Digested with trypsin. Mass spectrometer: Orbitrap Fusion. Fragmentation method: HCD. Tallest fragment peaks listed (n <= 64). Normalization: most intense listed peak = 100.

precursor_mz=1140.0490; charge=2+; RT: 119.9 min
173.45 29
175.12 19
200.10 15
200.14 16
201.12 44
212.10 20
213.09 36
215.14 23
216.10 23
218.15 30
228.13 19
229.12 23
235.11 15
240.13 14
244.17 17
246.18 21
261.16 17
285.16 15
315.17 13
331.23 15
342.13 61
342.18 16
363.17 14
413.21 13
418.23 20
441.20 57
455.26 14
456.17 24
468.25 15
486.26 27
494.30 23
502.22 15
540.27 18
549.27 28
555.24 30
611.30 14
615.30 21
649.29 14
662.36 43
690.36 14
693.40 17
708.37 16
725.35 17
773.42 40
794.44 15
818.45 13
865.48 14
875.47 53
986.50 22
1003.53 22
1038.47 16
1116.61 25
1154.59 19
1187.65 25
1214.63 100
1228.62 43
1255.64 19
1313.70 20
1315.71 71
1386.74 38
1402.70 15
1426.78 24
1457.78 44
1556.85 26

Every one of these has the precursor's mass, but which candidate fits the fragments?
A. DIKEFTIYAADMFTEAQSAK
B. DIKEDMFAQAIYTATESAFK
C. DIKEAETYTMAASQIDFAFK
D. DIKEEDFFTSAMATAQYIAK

The answer is D. For the b and y ions, the match counts are 3 for A, 2 for B, 3 for C and 12 for D.

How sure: 99%
Peaks accounted for: 200.14 is y2-H2O, 201.12 is a2, 218.15 is y2, 229.12 is b2, 331.23 is y3, 468.25 is b4-H2O, 486.26 is b4, 494.30 is y4, 615.30 is b5, 693.40 is y6, 794.44 is y7, 865.48 is y8, 1154.59 is y11, 1255.64 is y12, 1402.70 is y13